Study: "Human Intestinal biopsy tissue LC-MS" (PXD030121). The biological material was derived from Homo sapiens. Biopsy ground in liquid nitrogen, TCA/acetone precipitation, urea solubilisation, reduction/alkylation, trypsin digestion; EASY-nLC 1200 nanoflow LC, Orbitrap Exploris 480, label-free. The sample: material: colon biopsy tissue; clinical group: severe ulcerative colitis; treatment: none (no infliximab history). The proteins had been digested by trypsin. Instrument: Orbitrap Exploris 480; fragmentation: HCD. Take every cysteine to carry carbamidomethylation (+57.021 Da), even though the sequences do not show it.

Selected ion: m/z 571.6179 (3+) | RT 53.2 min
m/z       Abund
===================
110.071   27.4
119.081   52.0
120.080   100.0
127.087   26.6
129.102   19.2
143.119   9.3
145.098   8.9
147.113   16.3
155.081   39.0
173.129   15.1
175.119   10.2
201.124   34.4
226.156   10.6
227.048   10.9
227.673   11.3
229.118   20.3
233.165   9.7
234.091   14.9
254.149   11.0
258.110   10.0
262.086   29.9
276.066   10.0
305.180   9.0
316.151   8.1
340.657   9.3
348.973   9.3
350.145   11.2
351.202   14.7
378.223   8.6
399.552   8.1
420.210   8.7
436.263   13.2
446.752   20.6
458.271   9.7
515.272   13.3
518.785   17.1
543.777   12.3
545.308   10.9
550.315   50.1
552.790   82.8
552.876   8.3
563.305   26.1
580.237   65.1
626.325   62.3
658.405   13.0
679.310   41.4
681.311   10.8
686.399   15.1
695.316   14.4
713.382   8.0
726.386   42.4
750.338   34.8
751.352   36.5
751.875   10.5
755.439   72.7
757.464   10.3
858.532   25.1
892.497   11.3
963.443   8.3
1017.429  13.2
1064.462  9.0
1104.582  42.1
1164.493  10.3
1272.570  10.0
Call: TCSLFPDHPLLQER
Probability correct: 99%
Modifications: only the fixed ones
Molecular formula: C75H117N21O23S
Matched intensity: 39%
Bond coverage: 7 of 13
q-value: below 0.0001
Source protein: 6-phosphogluconolactonase (PGLS, O95336)
Taxon: Homo sapiens
Measured neutral mass: 1711.832 Da
Order not fixed by the main ion series: T1-C2, S3-L4, P6-D7, P9-L10, L11-E13
Peak labels: 175.12 (y1), 545.31 (y4), 755.44 (y6), 378.22 (y6²⁺), 892.50 (y7), 446.75 (y7²⁺), 1104.58 (y9), 552.79 (y9²⁺), 626.33 (y10²⁺), 726.39 (y12²⁺), 262.09 (b2), 234.09 (a2), 350.15 (internal PDH), 110.07 (imm(H)), 120.08 (imm(F))